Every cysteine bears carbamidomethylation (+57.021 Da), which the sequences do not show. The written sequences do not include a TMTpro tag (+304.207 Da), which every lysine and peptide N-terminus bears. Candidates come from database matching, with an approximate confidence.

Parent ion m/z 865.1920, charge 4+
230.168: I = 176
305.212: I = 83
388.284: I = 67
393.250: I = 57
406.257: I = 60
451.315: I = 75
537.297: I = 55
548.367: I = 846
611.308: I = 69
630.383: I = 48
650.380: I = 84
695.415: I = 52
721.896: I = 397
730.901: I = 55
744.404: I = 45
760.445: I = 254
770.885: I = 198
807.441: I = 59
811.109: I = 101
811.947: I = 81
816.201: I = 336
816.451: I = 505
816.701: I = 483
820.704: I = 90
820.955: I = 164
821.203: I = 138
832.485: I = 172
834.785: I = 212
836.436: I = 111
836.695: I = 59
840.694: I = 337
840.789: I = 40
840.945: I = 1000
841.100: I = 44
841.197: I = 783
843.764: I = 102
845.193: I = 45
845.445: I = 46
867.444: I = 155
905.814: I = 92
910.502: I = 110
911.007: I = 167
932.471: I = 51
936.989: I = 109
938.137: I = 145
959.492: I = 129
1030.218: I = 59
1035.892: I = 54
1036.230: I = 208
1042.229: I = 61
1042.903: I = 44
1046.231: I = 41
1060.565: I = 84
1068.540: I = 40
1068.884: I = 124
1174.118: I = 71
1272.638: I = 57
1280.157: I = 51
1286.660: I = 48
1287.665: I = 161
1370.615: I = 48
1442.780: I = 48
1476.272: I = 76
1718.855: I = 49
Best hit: TMIIS[Phospho]PERLDPFADGGKT[Phospho]PDPK
Match probability: 0.90
Modifications: phosphorylation on S5 and phosphorylation on T18; Calculated mass: 3456.7587 Da; Precursor error: -5.7 ppm; Backbone bonds with an ion: 8 of 21; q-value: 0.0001; Residues the ladder does not order: I4-D10, P11-D14, G15-T18, P19-D20
Labelled peaks:
305.212: cleaved tag
406.257: b1
451.315: y1
537.297: b2
548.367: y2
611.308: internal PERLD
650.380: b3
695.415: y8-H3PO4²⁺
721.896: b10-H3PO4²⁺
744.404: y8²⁺
760.445: y4
770.885: b10²⁺
832.485: b5-H3PO4
840.694: parent-H3PO4⁴⁺
840.945: parent-H3PO4⁴⁺ 13C
841.197: parent-H3PO4⁴⁺ 13C2
910.502: y12-H3PO4²⁺
911.007: y12-H3PO4²⁺ 13C
936.989: b14-H3PO4²⁺
959.492: y12²⁺
1442.780: b10-H3PO4

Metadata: Species listed for the study: Homo sapiens and Bos taurus. The sample: strain: Expi293; material: cell line tryptic peptides; treatment: pooled quench conditions; extract: phosphopeptide enriched (Zr IMAC); pooled channels: Tris, hydroxylamine, methylamine quench. Enzyme: trypsin. The instrument in this experiment was Orbitrap Ascend; ions were fragmented by HCD.